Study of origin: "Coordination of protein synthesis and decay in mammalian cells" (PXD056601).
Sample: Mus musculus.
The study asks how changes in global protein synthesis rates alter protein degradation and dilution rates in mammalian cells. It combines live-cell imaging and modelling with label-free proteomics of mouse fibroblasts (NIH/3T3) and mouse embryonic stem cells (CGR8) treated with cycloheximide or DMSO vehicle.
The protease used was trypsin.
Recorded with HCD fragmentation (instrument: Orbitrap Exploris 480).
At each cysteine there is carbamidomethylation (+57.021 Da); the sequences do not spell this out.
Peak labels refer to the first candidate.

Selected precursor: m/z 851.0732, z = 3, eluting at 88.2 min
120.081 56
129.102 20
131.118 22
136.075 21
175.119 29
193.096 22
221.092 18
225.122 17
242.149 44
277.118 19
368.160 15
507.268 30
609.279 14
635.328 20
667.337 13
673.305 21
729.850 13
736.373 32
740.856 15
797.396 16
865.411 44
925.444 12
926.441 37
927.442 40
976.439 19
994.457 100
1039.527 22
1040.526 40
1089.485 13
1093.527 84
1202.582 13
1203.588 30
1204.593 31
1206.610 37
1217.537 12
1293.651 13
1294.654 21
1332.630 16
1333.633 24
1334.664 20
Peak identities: y1 +R 175.12; y4 +GFQ 507.27; y5 +Q 635.33; y6 +T 736.37; y7 +E 865.41; y8 +E 994.46; y9 +V 1093.53; y10 +L 1206.61; y11 +Q 1334.66; b2 +LQ 242.15; b9 1089.49; b10 +Q 1217.54; b10²⁺ 609.28; b11²⁺ +Q 673.31; b12²⁺ +L 729.85; y8-H2O 976.44; b2-NH3 225.12; imm(F) 120.08
Top candidate: LQEDKEQM[+15.9949]AQQLVEETQGFQR, 99%
Mods: oxidation on M8 | Formula: C106H171N31O40S | Theoretical neutral mass: 2550.2020 Da | Error: -1.7 ppm | Bonds covered: 11 of 20 | From protein: Plectin (Plec, Q9QXS1) | Location: 2491-2511 | Protein's organism: Mus musculus | Order not fixed by the main ion series: L1-Q2, E3-A9, G18-Q20